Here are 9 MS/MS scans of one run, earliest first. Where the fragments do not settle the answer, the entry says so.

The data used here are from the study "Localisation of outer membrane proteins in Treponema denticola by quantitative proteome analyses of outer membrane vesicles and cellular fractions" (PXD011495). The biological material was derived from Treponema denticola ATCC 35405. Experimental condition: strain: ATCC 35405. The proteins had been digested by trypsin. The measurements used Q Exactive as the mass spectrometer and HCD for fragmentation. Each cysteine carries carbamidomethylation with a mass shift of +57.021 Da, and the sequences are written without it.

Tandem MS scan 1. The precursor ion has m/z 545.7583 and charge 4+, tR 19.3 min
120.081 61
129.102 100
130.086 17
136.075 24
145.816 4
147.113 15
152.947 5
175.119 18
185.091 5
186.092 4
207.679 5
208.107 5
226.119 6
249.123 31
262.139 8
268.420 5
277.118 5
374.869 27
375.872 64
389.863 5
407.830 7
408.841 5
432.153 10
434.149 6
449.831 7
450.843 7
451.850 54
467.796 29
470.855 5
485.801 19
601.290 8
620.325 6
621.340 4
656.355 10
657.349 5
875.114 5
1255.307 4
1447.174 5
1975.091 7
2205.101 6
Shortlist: none found

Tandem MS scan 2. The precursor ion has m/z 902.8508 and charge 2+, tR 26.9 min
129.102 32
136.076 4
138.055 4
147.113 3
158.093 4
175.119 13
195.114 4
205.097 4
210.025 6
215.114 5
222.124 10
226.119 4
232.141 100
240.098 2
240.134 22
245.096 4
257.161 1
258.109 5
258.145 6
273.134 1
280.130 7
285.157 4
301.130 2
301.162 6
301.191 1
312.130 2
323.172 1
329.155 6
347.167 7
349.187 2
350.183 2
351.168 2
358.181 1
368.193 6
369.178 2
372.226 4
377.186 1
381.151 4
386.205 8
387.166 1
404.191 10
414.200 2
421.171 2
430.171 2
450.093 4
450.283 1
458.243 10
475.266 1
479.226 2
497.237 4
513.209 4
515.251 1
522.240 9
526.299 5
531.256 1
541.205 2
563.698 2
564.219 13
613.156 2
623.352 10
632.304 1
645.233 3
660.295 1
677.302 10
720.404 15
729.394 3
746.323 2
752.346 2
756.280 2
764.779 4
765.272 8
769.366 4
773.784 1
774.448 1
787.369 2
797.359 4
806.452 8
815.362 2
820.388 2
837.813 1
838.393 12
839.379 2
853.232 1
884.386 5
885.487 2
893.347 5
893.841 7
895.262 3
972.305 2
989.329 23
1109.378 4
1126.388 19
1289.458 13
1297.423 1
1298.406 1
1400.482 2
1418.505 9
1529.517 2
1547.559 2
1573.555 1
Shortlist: unknown

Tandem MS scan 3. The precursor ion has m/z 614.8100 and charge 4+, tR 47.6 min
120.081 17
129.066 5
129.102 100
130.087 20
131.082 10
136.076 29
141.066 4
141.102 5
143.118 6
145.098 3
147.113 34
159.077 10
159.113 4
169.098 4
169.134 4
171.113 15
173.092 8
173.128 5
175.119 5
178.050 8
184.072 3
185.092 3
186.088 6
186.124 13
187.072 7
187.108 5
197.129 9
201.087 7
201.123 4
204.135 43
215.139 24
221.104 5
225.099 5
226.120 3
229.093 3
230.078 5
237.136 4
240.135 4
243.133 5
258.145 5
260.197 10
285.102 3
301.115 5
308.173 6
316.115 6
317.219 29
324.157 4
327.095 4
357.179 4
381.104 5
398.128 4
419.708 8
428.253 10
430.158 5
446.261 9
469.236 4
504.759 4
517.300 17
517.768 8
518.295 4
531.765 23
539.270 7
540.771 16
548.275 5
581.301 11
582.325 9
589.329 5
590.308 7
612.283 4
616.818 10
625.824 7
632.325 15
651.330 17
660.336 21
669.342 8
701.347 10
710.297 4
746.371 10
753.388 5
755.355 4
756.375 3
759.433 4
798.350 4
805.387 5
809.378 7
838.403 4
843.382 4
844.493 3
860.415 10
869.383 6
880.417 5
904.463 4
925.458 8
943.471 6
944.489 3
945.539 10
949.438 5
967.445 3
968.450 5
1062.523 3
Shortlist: none found

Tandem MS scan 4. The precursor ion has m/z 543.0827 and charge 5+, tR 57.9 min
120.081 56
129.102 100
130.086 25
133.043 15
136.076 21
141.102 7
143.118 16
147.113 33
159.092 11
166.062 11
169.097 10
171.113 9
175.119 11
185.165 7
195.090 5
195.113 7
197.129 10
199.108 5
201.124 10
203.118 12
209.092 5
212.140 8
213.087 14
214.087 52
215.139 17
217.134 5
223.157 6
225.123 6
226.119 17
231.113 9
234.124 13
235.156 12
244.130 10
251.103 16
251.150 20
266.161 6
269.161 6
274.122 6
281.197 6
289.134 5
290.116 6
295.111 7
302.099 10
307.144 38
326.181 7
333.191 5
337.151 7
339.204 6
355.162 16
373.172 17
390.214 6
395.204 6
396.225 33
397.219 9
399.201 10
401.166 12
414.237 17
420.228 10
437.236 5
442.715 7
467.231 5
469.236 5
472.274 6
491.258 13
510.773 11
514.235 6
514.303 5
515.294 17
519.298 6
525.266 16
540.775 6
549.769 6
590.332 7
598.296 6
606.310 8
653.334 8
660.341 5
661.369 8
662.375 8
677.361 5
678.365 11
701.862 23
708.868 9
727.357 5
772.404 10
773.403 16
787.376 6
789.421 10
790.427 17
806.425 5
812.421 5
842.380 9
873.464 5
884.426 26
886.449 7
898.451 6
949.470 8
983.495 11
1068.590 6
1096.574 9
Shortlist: no confident match
Part of the spectrum fits: FM[+15.9949]QAVTGWK (2+), giving y1 147.113, b2 295.111, y2 333.191, y3 390.214, y4 491.258, y5 590.332, y6 661.369, y7 789.421

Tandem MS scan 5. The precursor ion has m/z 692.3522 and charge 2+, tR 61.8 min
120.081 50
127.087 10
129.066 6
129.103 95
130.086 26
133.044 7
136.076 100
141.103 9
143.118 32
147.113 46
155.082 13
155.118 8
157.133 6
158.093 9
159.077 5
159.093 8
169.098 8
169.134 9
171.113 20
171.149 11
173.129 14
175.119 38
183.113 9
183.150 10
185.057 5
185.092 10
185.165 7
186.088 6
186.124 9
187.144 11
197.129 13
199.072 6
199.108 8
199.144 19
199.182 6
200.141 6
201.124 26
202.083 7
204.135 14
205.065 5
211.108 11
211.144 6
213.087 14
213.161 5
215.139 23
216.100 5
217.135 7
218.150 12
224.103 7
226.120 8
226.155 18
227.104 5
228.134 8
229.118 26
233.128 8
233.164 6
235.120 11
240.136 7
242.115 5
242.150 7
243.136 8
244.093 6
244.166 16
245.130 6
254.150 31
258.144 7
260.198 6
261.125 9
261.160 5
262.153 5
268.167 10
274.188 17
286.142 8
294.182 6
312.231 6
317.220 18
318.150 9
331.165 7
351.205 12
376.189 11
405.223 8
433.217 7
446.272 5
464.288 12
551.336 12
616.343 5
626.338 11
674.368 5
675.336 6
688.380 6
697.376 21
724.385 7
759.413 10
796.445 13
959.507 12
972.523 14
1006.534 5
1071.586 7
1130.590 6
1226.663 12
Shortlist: no peptide assigned

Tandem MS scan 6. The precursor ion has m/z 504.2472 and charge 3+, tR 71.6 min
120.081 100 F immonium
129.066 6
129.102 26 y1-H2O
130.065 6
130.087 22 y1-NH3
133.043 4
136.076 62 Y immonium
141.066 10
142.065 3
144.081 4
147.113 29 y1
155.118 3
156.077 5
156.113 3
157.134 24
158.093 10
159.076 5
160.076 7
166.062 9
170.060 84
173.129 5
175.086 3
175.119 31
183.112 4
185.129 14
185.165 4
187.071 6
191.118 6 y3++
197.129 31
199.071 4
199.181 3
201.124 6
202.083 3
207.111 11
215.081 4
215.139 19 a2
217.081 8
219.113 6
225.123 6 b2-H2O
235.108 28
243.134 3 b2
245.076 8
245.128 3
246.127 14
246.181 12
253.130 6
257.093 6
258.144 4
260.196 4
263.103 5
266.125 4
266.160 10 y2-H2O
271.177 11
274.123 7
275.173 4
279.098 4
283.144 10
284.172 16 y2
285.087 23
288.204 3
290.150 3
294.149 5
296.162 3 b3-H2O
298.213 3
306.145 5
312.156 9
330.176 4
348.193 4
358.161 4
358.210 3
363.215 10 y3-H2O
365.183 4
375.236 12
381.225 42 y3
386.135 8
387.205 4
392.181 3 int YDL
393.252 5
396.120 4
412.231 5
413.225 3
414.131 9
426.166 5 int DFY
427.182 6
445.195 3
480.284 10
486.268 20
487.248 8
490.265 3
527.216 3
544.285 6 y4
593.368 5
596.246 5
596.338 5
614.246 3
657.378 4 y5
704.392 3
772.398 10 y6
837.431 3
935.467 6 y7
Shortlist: {"ELADFYDLYPHK": "very high, 99%"}
Mods: none | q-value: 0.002 | Protein: Alpha-1,4 glucan phosphorylase (glgP, Q73JK7)

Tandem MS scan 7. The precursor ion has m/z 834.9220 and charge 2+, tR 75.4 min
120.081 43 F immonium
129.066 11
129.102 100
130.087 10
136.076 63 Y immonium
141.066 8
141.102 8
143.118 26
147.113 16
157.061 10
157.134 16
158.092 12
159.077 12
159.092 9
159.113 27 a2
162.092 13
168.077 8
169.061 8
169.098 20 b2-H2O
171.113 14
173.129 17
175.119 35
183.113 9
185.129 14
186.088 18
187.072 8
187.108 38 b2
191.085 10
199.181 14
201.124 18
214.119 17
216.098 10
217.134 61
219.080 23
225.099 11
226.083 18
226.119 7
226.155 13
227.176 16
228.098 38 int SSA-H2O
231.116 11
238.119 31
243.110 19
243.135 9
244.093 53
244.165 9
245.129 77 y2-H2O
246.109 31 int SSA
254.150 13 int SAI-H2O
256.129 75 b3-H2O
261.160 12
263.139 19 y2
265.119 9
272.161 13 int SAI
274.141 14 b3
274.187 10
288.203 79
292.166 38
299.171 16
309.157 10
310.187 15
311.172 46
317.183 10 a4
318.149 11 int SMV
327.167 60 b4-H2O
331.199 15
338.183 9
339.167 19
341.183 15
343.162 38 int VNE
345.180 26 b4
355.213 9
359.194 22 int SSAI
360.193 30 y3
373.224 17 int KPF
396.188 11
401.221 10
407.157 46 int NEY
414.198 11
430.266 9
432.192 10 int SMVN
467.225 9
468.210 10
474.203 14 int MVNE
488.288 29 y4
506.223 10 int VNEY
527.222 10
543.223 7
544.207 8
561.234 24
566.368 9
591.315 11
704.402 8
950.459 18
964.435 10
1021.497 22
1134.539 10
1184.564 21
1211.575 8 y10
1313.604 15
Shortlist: {"VSSAISMVNEYKPFP": "high, 90%"}
Mods: none | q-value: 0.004 | Protein: BON domain-containing protein (TDE_0009, Q73RS6)

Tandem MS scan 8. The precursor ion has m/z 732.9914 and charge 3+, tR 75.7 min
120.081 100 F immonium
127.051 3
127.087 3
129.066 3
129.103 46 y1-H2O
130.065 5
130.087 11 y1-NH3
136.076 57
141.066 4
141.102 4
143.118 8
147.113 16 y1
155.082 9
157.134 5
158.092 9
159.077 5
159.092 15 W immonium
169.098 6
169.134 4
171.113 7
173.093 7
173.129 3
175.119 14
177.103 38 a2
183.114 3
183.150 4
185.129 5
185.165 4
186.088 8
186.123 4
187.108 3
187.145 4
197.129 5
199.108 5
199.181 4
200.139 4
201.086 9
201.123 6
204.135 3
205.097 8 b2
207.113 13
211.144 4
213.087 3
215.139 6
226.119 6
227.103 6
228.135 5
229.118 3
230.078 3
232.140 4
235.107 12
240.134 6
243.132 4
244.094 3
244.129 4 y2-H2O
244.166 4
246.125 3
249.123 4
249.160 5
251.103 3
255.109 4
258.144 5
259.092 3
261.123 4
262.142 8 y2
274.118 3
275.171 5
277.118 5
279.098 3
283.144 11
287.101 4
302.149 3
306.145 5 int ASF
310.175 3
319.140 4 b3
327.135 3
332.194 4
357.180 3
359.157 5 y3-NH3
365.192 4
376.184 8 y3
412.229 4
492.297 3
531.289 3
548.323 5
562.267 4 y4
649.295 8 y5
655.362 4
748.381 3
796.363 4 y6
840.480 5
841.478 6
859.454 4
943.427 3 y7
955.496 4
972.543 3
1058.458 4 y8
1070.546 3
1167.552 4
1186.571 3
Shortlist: {"GFNASFEEEKDFFSWNDK": "very high, 99%"}
Mods: none | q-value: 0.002 | Protein: Lipoprotein, putative (TDE_2185, Q73KN2)

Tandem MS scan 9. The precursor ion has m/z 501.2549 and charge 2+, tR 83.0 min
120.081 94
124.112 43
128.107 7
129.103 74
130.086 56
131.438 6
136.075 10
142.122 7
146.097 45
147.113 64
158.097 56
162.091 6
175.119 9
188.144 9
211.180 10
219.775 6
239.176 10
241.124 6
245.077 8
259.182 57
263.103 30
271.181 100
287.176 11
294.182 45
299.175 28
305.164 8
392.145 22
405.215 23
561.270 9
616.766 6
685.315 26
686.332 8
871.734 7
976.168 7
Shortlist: unidentified